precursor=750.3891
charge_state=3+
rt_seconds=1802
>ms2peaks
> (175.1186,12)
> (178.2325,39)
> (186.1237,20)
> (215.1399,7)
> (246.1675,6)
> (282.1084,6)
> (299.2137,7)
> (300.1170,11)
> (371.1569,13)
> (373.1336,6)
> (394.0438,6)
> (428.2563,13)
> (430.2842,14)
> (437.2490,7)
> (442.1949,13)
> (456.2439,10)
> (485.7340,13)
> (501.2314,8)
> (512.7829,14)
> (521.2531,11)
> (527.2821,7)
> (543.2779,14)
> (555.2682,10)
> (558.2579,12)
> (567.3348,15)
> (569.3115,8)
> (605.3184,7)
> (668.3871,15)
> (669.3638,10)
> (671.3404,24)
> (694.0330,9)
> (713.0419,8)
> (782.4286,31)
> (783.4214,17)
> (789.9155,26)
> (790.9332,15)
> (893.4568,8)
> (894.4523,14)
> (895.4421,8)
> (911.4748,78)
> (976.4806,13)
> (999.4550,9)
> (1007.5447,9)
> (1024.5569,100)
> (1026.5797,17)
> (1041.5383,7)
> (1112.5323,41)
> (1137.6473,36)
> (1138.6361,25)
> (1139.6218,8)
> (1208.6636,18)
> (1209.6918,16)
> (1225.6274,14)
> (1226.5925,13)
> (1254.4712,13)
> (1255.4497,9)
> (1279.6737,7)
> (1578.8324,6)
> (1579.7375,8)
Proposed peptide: IGKEDGAPSDAAILENTHALAR - 99%
Modified residues: none; Molecular formula: C95H157N29O34; Theoretical neutral mass: 2248.1448 Da; Precursor mass error: +0.3 ppm; Intensity explained: 64%; Bonds covered: 14 of 21; Source protein: Uncharacterized protein (I4F81_005438, A0ACC3BYT9); Observed mass: 2248.145 Da; Residues whose order the peaks leave open: I1-K3, G6-A7, P8-D10, A19-A21
Peak labels: y1 at 175.1186, internal-GK at 186.1237, b3 at 299.2137, internal-APSD at 371.1569, b4 at 428.2563, y4 at 430.2842, internal-PSDAA at 442.1949, y8^2 at 456.2439, b10^2 at 485.7340, y9^2 at 512.7829, b11^2 at 521.2531, b5 at 543.2779, y5 at 567.3348, y10^2 at 569.3115, y6 at 668.3871, b7 at 671.3404, y7 at 782.4286, y15^2 at 789.9155, y8-H2O at 893.4568, y8-NH3 at 894.4523, y8 at 911.4748, y9-NH3 at 1007.5447, y9 at 1024.5569, b12 at 1112.5323, y10 at 1137.6473, y11 at 1208.6636, b13 at 1225.6274, y15 at 1578.8324

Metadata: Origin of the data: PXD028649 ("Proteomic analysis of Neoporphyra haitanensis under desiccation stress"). The sample originates from Pyropia haitanensis. Conditions of this sample: material: thalli; treatment: desiccation to 5% relative water content. The proteins were cleaved with trypsin. Run on Orbitrap Fusion Lumos, fragmented with HCD.